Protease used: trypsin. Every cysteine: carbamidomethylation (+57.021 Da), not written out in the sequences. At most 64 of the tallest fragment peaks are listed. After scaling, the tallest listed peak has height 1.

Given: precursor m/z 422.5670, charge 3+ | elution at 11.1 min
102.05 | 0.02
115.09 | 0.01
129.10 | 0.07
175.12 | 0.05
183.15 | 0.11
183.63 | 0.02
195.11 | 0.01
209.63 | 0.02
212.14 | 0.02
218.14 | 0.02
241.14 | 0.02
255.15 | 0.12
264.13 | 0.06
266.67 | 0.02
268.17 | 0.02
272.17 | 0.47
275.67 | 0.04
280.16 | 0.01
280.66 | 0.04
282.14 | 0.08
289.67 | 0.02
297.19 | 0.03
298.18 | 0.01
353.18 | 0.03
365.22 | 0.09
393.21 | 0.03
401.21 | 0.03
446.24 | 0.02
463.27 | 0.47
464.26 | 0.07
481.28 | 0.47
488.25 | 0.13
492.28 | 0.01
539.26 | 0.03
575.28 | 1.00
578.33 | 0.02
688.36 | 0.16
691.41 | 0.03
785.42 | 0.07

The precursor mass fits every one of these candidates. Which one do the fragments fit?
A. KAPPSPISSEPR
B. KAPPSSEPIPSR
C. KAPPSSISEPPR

The peptide is KAPPSPISSEPR (A). Matched b and y ions per candidate: 14 for A, 6 for B and 7 for C.

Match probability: 99%
Assigned peaks: 102.05 -> imm E, 175.12 -> y1, 195.11 -> int PP, 241.14 -> b5^2, 255.15 -> y2-17, 264.13 -> int PPS-18, 272.17 -> y2, 280.16 -> b3-17, 280.66 -> b6-18^2, 282.14 -> int PPS, 289.67 -> b6^2, 297.19 -> b3, 298.18 -> int SPI, 353.18 -> int APPS, 393.21 -> y7^2, 401.21 -> y3, 463.27 -> b5-18, 481.28 -> b5, 488.25 -> y4, 575.28 -> y5, 578.33 -> b6, 688.36 -> y6, 691.41 -> b7, 785.42 -> y7